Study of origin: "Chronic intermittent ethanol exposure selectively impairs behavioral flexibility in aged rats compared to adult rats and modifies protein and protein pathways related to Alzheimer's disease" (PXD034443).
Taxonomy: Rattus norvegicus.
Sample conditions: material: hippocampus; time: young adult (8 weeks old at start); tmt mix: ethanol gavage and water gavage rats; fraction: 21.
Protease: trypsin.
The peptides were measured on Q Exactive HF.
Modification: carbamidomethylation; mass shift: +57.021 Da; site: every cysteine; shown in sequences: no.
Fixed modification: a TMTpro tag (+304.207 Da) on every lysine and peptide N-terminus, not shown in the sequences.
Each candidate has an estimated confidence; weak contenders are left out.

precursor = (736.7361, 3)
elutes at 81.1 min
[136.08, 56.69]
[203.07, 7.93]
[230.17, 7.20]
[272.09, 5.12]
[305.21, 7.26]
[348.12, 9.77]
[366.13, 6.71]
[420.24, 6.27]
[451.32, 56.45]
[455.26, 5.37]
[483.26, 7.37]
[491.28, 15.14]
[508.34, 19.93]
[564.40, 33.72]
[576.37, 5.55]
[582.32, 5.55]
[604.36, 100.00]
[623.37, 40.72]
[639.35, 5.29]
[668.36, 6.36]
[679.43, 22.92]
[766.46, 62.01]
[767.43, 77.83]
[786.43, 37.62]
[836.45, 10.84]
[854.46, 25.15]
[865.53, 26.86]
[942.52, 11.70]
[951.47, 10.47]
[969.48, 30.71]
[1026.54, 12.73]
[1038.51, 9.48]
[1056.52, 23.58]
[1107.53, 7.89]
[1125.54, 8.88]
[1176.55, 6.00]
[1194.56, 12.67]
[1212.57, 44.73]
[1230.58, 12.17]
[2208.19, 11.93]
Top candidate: DAIYSDSSSLVSDLK (99%)
Calculated mass: 2207.1818 Da
Backbone bonds with an ion: 13 of 14
Observed mass: 2207.186 Da
Ion assignments:
[136.08, 56.69] [immonium Y]
[203.07, 7.93] [SD internal]
[230.17, 7.20] [none]
[272.09, 5.12] [none]
[305.21, 7.26] [tag ion]
[348.12, 9.77] [YSD-H2O internal]
[366.13, 6.71] [YSD internal]
[420.24, 6.27] [b1+]
[451.32, 56.45] [y1+]
[455.26, 5.37] [none]
[483.26, 7.37] [none]
[491.28, 15.14] [b2+]
[508.34, 19.93] [none]
[564.40, 33.72] [y2+]
[576.37, 5.55] [a3+]
[582.32, 5.55] [none]
[604.36, 100.00] [b3+]
[623.37, 40.72] [none]
[639.35, 5.29] [none]
[668.36, 6.36] [none]
[679.43, 22.92] [y3+]
[766.46, 62.01] [y4+]
[767.43, 77.83] [b4+]
[786.43, 37.62] [none]
[836.45, 10.84] [b5-H2O+]
[854.46, 25.15] [b5+]
[865.53, 26.86] [y5+]
[942.52, 11.70] [none]
[951.47, 10.47] [b6-H2O+]
[969.48, 30.71] [b6+]
[1026.54, 12.73] [none]
[1038.51, 9.48] [b7-H2O+]
[1056.52, 23.58] [b7+]
[1107.53, 7.89] [none]
[1125.54, 8.88] [b8-H2O+]
[1176.55, 6.00] [none]
[1194.56, 12.67] [none]
[1212.57, 44.73] [b9-H2O+]
[1230.58, 12.17] [b9+]
[2208.19, 11.93] [precursor+]